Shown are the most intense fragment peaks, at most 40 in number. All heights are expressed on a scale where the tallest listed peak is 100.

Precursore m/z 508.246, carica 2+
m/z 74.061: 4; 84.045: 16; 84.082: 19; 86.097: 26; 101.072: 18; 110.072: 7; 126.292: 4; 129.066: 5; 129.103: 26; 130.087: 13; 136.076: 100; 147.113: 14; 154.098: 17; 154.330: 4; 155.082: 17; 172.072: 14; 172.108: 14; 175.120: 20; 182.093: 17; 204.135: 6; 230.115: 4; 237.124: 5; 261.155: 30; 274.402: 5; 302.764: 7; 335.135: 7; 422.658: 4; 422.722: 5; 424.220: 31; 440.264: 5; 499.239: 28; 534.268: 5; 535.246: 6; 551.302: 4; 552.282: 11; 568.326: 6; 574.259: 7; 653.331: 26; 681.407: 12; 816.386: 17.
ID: QAYTQYGGK
Confidence: 99%
PTMs: none; Formula: C45H66N12O15; Calculated mass: 1014.4771 Da; Share of listed intensity explained: 70%; Cleavages seen: 7 of 8; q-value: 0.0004
Explained peaks: 136.076 = Imm-Y, 424.220 = y4, 261.155 = y3, 499.239 = precursor-H2O 2+, 129.103 = y1-H2O, 653.331 = y6, 84.082 = Imm-K-NH3, 101.072 = a1, 182.093 = b2-H2O, 816.386 = y7, 84.045 = Imm-Q-NH3, 147.113 = y1, 172.108 = a2, 130.087 = y1-NH3, 552.282 = y5, 574.259 = b5-H2O, 535.246 = y5-NH3, 204.135 = y2, 230.115 = internal-TQ, 74.061 = Imm-T

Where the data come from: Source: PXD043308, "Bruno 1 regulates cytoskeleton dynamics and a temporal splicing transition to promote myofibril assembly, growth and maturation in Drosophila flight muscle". The sample under study is from Drosophila melanogaster. The sample: material: flight muscle. The protease here was trypsin. Run on Q Exactive HF, fragmented with HCD.